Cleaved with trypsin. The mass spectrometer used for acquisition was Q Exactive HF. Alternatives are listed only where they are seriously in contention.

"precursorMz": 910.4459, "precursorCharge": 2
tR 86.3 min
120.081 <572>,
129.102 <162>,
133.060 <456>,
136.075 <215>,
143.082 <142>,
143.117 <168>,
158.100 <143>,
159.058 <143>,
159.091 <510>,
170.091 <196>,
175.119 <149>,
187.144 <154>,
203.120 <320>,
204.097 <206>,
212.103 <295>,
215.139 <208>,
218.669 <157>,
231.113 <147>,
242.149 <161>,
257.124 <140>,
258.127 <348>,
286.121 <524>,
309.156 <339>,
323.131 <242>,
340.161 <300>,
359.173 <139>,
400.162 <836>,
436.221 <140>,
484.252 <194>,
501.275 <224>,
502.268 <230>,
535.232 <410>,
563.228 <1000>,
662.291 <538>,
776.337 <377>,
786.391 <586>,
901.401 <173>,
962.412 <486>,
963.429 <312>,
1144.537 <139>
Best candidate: [Delta:H(2)C(2)]-VC[Carbamidomethyl]NYVNWIQQTIAAN
How sure: 90%
Competing matches: none
Share of listed intensity explained: 55% | Backbone bonds with an ion: 8 of 14 | Protein's organism: Sus scrofa | Measured neutral mass: 1818.877 Da | Order not shown by the fragments: V1-C2, I8-A13
Identified fragments: 133.060 is y1, 136.075 is imm. Y, 143.082 is internal-AA, 159.091 is imm. W, 187.144 is internal-TI-28, 204.097 is y2, 215.139 is internal-TI, 242.149 is internal-IQ, 257.124 is y3-18, 258.127 is a2, 286.121 is b2, 400.162 is b3, 535.232 is a4, 563.228 is b4, 662.291 is b5, 776.337 is b6, 962.412 is b7